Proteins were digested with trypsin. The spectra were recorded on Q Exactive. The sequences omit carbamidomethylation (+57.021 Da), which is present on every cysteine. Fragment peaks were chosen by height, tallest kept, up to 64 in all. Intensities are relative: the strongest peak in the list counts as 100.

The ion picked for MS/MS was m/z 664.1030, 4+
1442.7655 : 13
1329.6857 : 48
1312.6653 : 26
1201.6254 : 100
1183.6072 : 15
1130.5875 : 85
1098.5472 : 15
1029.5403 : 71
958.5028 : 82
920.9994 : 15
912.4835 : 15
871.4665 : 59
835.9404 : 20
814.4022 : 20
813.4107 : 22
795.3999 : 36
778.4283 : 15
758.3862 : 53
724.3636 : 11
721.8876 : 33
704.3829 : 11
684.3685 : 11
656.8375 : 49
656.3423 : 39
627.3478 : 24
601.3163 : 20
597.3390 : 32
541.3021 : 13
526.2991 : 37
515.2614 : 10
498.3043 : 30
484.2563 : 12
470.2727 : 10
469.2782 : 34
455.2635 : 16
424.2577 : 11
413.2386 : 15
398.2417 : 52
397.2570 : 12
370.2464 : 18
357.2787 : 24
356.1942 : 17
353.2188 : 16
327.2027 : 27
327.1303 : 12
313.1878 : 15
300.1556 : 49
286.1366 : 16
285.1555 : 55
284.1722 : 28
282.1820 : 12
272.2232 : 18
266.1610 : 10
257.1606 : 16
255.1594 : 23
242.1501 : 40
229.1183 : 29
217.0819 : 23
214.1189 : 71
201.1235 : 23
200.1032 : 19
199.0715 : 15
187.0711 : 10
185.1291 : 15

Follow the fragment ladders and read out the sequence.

The 4+ precursor ion, m/z 664.1030, has neutral mass 2652.383 Da.

y series, read from the C-terminus, beginning at water plus a proton (19.018):
y2 284.1722: +265.1544 = a gap, perhaps H + K
y3 397.2570: +113.0848 = L/I
y4 498.3043: +101.0473 = T
y5 627.3478: +129.0435 = E
y6 758.3862: +131.0384 = M
y7 871.4665: +113.0803 = L/I
y8 958.5028: +87.0363 = S
y9 1029.5403: +71.0375 = A
y10 1130.5875: +101.0472 = T
y11 1201.6254: +71.0379 = A
y12 1329.6857: +128.0603 = Q
y13 1442.7655: +113.0798 = L/I
From the last y ion to the intact peptide (MH+): 1210.62 = a gap, left open

b ions read from the N-terminal end; the starting point is a proton (1.007):
b? 214.1189: +213.1116 = a gap, perhaps G + R, or N + V
b? 285.1555: +71.0366 = A
b? 398.2417: +113.0862 = L/I
b? 469.2782: +71.0365 = A
b? 526.2991: +57.0209 = G
b? 597.3390: +71.0399 = A
b? 684.3685: +87.0295 = S
b? 813.4107: +129.0422 = E
b? 912.4835: +99.0728 = V
b? 1098.5472: +186.0637 = a gap, perhaps W, or A + D, or E + G

From b 1098.5472, y 1442.7655 and the neutral mass: 113.08 = L/I

From these steps alone: <gap 213.1116>ALAGASEV<gap 186.0637>LLQATASLMETL<gap 265.1544>. Leu and Ile weigh the same, so both are written L.

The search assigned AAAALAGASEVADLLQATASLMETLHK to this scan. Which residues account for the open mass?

The gap of 213.1116 is AAA, calculated 213.111.
The gap of 186.0637 is AD, calculated 186.064.
The gap of 265.1544 is HK, calculated 265.154.
Calculated mass 2652.379 Da; observed 2652.383 Da.

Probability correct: 0.99
Matched peaks: 185.1291 = int. AL; 187.0711 = int. AD; 199.0715 = int. SE-H2O; 200.1032 = int. QA; 201.1235 = int. SL; 214.1189 = b3; 217.0819 = int. SE; 229.1183 = int. EV; 242.1501 = int. LQ; 257.1606 = a4; 266.1610 = y2-H2O; 284.1722 = y2; 285.1555 = b4; 286.1366 = int. VAD; 300.1556 = int. EVA; 313.1878 = int. LQA; 327.2027 = int. AAAL; 370.2464 = a5; 397.2570 = y3; 398.2417 = b5; 413.2386 = int. ADLL; 469.2782 = b6; 498.3043 = y4; 526.2991 = b7; 597.3390 = b8; 601.3163 = y11^2; 627.3478 = y5; 656.3423 = y12-H2O^2; 656.8375 = y12-NH3^2; 684.3685 = b9; 721.8876 = y13^2; 758.3862 = y6; 778.4283 = y14^2; 795.3999 = b10-H2O; 813.4107 = b10; 814.4022 = b10 isotope; 835.9404 = y15^2; 871.4665 = y7; 912.4835 = b11; 920.9994 = y17^2; 958.5028 = y8; 1029.5403 = y9; 1098.5472 = b13; 1130.5875 = y10; 1183.6072 = y11-H2O; 1201.6254 = y11; 1312.6653 = y12-NH3; 1329.6857 = y12; 1442.7655 = y13